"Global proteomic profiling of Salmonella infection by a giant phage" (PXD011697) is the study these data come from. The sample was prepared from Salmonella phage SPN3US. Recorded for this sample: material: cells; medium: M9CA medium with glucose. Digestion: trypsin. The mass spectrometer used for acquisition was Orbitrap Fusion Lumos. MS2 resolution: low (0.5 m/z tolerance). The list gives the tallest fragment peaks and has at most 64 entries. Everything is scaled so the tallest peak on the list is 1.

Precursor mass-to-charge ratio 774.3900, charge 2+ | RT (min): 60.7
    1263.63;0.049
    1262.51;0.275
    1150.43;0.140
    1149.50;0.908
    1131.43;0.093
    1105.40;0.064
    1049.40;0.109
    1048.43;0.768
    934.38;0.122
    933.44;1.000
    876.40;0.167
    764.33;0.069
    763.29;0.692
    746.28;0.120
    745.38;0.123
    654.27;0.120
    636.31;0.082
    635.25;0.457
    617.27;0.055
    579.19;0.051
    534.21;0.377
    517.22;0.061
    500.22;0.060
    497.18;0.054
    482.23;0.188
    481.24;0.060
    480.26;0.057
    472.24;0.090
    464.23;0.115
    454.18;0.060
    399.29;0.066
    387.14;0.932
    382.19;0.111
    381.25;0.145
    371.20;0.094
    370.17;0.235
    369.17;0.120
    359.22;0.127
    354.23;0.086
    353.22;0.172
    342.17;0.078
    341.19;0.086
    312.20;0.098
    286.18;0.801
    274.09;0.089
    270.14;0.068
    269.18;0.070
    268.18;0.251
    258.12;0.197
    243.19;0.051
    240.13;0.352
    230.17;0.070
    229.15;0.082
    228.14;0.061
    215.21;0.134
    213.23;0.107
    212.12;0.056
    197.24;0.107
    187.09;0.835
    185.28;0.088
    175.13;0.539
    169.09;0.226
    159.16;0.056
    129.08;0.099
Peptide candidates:
1) EGVLTDGIQTFPDR - 99%
Matched intensity: 78%
Bonds covered: 11 of 13
Observed mass: 1546.765 Da
Fragment assignments:
    1263.63;0.049 [y11 13C]
    1262.51;0.275 [y11]
    1150.43;0.140 [y10 13C]
    1149.50;0.908 [y10]
    1131.43;0.093 [y10-H2O]
    1105.40;0.064 [none]
    1049.40;0.109 [y9 13C]
    1048.43;0.768 [y9]
    934.38;0.122 [y8 13C]
    933.44;1.000 [y8]
    876.40;0.167 [y7]
    764.33;0.069 [y6 13C]
    763.29;0.692 [y6]
    746.28;0.120 [none]
    745.38;0.123 [y6-H2O]
    654.27;0.120 [b7-H2O]
    636.31;0.082 [y5 13C]
    635.25;0.457 [y5]
    617.27;0.055 [y5-H2O]
    579.19;0.051 [none]
    534.21;0.377 [y4]
    517.22;0.061 [y4-NH3]
    500.22;0.060 [b5]
    497.18;0.054 [none]
    482.23;0.188 [b5-H2O]
    481.24;0.060 [none]
    480.26;0.057 [none]
    472.24;0.090 [a5]
    464.23;0.115 [none]
    454.18;0.060 [none]
    399.29;0.066 [b4]
    387.14;0.932 [y3]
    382.19;0.111 [none]
    381.25;0.145 [b4-H2O]
    371.20;0.094 [none]
    370.17;0.235 [y3-NH3]
    369.17;0.120 [y3-H2O]
    359.22;0.127 [none]
    354.23;0.086 [none]
    353.22;0.172 [none]
    342.17;0.078 [none]
    341.19;0.086 [none]
    312.20;0.098 [none]
    286.18;0.801 [b3]
    274.09;0.089 [none]
    270.14;0.068 [none]
    269.18;0.070 [none]
    268.18;0.251 [b3-H2O]
    258.12;0.197 [a3]
    243.19;0.051 [none]
    240.13;0.352 [none]
    230.17;0.070 [none]
    229.15;0.082 [none]
    228.14;0.061 [none]
    215.21;0.134 [none]
    213.23;0.107 [none]
    212.12;0.056 [none]
    197.24;0.107 [none]
    187.09;0.835 [b2]
    185.28;0.088 [none]
    175.13;0.539 [y1]
    169.09;0.226 [b2-H2O]
    159.16;0.056 [a2]
    129.08;0.099 [none]